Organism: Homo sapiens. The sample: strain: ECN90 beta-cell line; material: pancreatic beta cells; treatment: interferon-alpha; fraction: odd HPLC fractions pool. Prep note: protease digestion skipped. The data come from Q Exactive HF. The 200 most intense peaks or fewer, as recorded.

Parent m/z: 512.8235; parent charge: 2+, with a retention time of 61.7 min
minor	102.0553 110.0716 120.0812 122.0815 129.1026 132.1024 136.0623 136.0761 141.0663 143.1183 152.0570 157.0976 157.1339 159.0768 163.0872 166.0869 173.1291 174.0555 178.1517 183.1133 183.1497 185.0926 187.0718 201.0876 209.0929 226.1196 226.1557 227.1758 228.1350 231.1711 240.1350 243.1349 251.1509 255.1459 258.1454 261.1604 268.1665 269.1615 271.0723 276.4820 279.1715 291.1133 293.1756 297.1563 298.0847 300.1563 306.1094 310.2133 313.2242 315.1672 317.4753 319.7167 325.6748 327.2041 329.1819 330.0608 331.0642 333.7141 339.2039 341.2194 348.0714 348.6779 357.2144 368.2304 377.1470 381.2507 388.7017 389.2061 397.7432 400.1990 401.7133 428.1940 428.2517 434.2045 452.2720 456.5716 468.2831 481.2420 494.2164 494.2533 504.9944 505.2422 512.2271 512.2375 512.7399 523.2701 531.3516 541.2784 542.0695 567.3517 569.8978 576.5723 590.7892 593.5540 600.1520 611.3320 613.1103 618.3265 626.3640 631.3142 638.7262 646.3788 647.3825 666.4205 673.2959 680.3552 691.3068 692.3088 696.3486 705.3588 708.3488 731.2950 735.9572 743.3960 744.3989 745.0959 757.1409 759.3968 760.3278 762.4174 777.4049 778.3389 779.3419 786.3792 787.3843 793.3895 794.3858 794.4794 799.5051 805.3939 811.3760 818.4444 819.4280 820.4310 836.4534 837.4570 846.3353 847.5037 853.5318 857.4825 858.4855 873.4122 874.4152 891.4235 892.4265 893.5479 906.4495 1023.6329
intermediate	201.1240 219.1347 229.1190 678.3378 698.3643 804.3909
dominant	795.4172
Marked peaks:
132.1024	y1+
794.4794	b7+
567.3517	b5+
666.4205	b6+
893.5479	b8+
231.1711	y2+
102.0553	imm E
397.7432	b7++
333.7141	b6++
240.1350	b2-H2O+
468.2831	b4+
341.2194	y3-H2O+
327.2041	a3+
258.1454	b2+
Best candidate: KEPIVVQVL [90%]
PTMs: none | Elemental formula: C48H85N11O13 | Calculated mass: 1023.6328 Da | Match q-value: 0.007 | Neutral mass: 1023.632 Da